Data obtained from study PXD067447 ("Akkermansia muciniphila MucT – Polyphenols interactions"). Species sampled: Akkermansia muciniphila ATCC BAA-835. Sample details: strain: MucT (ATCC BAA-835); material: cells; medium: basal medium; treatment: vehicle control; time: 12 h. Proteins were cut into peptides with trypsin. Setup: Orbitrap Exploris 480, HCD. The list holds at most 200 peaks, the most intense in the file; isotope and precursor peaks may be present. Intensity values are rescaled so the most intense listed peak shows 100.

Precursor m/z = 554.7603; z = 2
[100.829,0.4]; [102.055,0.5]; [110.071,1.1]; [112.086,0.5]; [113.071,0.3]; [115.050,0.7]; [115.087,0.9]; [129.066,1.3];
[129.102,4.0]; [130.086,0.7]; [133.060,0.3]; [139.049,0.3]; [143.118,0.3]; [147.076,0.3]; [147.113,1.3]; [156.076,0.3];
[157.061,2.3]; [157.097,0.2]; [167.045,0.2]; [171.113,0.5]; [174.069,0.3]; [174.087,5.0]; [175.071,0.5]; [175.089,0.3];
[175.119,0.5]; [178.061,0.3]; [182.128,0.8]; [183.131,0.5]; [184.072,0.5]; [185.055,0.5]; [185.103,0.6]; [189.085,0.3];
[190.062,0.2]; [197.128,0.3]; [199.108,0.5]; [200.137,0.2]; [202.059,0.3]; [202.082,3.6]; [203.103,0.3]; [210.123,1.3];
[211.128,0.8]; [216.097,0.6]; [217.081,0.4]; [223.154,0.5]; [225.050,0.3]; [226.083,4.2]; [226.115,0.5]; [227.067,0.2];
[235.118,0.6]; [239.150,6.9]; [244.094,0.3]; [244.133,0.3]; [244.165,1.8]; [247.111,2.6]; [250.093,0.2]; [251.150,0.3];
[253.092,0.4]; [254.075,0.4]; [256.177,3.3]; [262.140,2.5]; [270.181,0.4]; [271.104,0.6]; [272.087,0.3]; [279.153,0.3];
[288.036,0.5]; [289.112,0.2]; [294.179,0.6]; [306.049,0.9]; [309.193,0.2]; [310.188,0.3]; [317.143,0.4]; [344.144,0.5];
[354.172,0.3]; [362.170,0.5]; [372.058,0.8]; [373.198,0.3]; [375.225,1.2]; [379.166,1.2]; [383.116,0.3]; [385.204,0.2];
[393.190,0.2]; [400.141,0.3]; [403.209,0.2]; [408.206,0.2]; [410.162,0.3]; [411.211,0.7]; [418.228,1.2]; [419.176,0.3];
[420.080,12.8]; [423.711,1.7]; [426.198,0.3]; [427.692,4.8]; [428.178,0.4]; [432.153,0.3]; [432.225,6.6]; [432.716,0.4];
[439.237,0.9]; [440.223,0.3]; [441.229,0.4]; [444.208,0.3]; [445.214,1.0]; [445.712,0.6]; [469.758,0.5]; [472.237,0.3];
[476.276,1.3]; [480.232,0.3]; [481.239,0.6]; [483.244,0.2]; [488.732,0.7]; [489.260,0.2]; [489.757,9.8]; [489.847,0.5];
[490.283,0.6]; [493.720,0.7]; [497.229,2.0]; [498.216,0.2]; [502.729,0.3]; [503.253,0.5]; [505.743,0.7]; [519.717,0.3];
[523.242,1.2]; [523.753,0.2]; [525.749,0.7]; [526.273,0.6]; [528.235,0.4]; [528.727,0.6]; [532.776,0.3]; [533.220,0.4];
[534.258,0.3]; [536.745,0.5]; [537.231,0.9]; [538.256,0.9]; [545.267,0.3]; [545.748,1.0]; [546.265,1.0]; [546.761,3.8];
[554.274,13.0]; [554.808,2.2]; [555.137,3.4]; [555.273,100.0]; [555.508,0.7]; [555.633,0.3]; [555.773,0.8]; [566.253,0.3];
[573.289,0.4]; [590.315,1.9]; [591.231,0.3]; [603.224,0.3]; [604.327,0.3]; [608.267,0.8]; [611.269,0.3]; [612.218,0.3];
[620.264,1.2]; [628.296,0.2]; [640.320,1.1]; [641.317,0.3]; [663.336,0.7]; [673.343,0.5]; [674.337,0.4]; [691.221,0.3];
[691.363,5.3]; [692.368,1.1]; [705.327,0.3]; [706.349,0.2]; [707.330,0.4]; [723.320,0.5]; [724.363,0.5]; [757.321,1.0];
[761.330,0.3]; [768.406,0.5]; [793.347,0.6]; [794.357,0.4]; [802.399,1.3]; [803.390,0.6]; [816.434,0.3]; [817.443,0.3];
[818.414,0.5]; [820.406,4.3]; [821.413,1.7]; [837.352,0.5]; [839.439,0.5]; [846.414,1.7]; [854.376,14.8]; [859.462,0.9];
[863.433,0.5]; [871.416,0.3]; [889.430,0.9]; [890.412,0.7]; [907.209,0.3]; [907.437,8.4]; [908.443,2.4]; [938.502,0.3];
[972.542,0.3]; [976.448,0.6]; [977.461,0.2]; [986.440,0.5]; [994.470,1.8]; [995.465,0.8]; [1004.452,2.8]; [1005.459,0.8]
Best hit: NSSETNTLDK (confident, 99%)
Modified residues: none
Formula: C43H73N13O21
Precursor mass error: +1.5 ppm
From protein: Tetratricopeptide repeat protein (Amuc_1443, B2UKZ2)
Taxon: Akkermansia muciniphila
Measured neutral mass: 1107.506 Da
Order not fixed by the main ion series: none
Annotated peaks: 907.437 is y8; 691.363 is y6; 174.087 is a2; 820.406 is y7; 129.102 is y1-H2O; 202.082 is b2; 262.140 is y2; 908.443 is y8 13C; 590.315 is y5; 994.470 is y9; 821.413 is y7 13C; 147.113 is y1; 476.276 is y4; 802.399 is y7-H2O; 375.225 is y3; 692.368 is y6 13C; 445.214 is y8-H2O^2+; 889.430 is y8-H2O; 995.465 is y9 13C; 130.086 is y1-NH3; 488.732 is y9-H2O^2+; 890.412 is y8-NH3; 445.712 is y8-H2O^2+ 13C; 271.104 is b3-H2O; 102.055 is Imm-E; 184.072 is b2-H2O; 185.055 is b2-NH3; 573.289 is y5-NH3; 674.337 is y6-NH3; 317.143 is int TNT; 244.133 is y2-H2O; 444.208 is int NTLD; 175.089 is a2 13C; 272.087 is b3-NH3; 289.112 is b3